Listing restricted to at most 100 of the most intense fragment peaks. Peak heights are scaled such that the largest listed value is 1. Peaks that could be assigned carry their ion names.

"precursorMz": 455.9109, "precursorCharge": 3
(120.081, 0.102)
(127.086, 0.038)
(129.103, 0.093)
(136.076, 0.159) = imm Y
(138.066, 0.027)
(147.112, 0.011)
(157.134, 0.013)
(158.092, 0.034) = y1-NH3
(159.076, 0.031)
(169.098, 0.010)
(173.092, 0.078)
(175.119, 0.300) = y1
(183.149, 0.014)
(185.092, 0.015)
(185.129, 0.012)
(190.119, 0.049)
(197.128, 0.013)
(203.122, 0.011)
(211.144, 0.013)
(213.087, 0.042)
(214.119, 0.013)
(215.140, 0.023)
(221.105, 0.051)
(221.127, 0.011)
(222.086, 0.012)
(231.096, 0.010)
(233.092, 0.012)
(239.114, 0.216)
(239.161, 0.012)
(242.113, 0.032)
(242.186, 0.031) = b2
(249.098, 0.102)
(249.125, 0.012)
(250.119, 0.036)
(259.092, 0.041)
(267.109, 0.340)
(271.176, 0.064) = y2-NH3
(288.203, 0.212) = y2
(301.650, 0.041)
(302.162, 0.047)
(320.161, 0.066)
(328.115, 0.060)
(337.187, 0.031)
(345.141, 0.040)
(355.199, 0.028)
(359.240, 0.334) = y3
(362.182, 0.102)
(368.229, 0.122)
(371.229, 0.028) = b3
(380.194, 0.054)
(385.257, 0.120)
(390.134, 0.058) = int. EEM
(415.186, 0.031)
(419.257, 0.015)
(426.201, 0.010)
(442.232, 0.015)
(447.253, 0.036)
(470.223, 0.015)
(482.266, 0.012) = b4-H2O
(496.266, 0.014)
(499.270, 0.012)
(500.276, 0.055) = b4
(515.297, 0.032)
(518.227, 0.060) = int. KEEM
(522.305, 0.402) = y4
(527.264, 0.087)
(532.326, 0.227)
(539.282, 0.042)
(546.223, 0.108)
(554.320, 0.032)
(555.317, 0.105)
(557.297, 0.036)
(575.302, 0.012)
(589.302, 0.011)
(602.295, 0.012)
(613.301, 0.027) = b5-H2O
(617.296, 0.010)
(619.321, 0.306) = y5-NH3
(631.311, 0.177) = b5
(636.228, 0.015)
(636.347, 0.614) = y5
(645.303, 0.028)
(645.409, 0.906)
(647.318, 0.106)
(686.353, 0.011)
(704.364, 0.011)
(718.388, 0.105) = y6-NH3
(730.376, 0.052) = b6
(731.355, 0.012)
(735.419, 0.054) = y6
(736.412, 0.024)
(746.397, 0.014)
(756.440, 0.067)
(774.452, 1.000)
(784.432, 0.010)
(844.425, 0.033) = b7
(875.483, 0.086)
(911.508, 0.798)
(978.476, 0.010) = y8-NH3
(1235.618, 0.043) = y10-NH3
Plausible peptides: {"IKEEMVNYALR": "near certain"}
Formula: C60H100N16O18S
Calculated monoisotopic mass: 1364.7122 Da
Mass error: -1.0 ppm
Share of listed intensity explained: 34%
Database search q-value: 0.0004
Organism: Trichoplusia ni
Precursor neutral mass: 1364.711 Da
Order not fixed by the main ion series: I1-K2

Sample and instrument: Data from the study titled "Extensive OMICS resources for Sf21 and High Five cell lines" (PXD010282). The study's record names Spodoptera frugiperda and Trichoplusia ni. Sample conditions: strain: High Five; material: cells; extract: tryptic peptides, high pH reversed-phase prefractionated; method: MaxQuant Andromeda peak list, HCD FTMS. The digestion used trypsin. These are deconvoluted peaks, so an ion of higher charge, the precursor included, can appear at its 1+ m/z.